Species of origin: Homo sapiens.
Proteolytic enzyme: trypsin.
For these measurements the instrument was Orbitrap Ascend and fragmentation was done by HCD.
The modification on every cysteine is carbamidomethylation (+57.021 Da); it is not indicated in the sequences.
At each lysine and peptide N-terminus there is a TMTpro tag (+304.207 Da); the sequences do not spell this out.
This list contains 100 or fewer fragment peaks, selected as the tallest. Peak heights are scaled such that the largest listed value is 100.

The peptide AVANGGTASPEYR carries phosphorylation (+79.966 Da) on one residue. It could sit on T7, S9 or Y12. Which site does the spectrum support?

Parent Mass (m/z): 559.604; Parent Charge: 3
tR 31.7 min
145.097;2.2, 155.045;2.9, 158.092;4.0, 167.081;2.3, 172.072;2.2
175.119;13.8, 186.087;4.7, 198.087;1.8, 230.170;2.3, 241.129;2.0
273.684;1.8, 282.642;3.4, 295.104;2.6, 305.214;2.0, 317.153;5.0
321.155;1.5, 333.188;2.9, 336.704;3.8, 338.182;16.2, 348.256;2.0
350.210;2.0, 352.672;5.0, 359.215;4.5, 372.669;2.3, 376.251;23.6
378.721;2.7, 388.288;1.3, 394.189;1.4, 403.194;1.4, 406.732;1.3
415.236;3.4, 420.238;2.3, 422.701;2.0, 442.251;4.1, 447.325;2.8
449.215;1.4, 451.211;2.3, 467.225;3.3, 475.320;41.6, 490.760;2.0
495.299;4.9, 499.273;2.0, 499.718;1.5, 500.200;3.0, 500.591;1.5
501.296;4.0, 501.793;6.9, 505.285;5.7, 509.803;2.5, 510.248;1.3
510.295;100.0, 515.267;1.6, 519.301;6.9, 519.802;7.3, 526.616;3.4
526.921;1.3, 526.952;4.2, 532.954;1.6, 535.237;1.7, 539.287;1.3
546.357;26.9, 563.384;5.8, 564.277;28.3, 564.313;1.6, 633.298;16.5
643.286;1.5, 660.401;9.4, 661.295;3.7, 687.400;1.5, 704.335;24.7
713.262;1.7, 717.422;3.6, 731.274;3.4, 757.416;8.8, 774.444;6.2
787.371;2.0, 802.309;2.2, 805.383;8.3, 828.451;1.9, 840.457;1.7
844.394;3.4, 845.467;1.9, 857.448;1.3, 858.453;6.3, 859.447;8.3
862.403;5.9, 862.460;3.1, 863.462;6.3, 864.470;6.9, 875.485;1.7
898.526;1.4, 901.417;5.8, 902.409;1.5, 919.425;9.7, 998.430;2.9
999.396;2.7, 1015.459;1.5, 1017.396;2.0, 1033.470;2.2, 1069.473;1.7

The site is S9, and the peptide is written AVANGGTAS[Phospho]PEYR. Take y5 at 731.274, y6 at 802.309 and b7 at 875.485: this evidence fits S9 and not T7. Looking at y4++ at 282.642, y2 at 338.182 and y4 at 564.277, the match is with S9, not with Y12.

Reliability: very high, 99%
Peak assignments:
ion	m/z
y1-NH3	158.092
NG internal	172.072
y1	175.119
AN internal	186.087
y4++	282.642
whole tag	305.214
y5-H3PO4++	317.153
y2-NH3	321.155
y2	338.182
a1	348.256
y6-H3PO4++	352.672
b1	376.251
y7-H3PO4++	403.194
a2	447.325
y3-H2O	449.215
y3	467.225
b2	475.320
y9-H2O++	500.200
b3	546.357
y4	564.277
y5-H3PO4	633.298
b4	660.401
y6-H3PO4	704.335
y5-H2O	713.262
b5	717.422
y5	731.274
b6-NH3	757.416
b6	774.444
y6	802.309
y7-H3PO4	805.383
y8-H3PO4	862.403
b7	875.485
y9-H3PO4	919.425
y9-H2O	999.396
y9	1017.396
y10-H3PO4	1033.470